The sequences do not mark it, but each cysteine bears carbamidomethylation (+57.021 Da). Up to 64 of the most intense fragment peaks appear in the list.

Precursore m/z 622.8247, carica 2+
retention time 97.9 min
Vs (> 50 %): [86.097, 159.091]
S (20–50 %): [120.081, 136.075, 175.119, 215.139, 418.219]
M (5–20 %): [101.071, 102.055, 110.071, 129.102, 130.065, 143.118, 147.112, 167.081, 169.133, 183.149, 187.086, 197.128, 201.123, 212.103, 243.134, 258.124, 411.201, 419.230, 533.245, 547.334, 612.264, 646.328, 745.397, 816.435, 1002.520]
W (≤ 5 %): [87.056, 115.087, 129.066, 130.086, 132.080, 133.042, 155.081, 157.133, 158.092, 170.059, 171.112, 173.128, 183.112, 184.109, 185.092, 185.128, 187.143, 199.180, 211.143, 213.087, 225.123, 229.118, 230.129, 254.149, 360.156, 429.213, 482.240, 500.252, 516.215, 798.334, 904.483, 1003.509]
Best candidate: ELWAVLN[Deamidated]GWR
How sure: 99%
Next best: none
Mods: deamidation on N7 | Chemical formula: C59H85N15O15 | Calculated monoisotopic mass: 1243.6350 Da | Precursor error: -0.1 ppm | Matched intensity: 60% | Cleavages seen: 7 of 9 | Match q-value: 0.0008 | Taxon: Homo sapiens
Peak annotations: {"86.097": "imm L/I", "102.055": "a1", "143.118": "int AV-CO", "158.092": "y1-NH3", "159.091": "imm W", "171.112": "int AV", "175.119": "y1", "201.123": "int LN[Deamidated]-CO", "215.139": "a2", "225.123": "b2-H2O", "229.118": "int LN[Deamidated]", "230.129": "int WA-CO", "243.134": "b2", "258.124": "int WA", "411.201": "b3-H2O", "418.219": "y3", "429.213": "b3", "482.240": "b4-H2O", "500.252": "b4", "516.215": "y4-NH3", "533.245": "y4", "646.328": "y5", "745.397": "y6", "816.435": "y7", "1002.520": "y8"}

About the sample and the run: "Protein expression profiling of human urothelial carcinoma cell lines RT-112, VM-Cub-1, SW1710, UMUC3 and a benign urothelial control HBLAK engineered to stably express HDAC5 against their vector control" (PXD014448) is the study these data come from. The sample was sourced from Homo sapiens. Conditions of this sample: strain: UM-UC-3; material: cultured cells; genotype: HDAC5 overexpression (lentiviral); health: urothelial carcinoma; medium: DMEM GlutaMAX with 10% fetal calf serum. Proteins were proteolysed with trypsin. MS instrument: Q Exactive | fragmentation: HCD.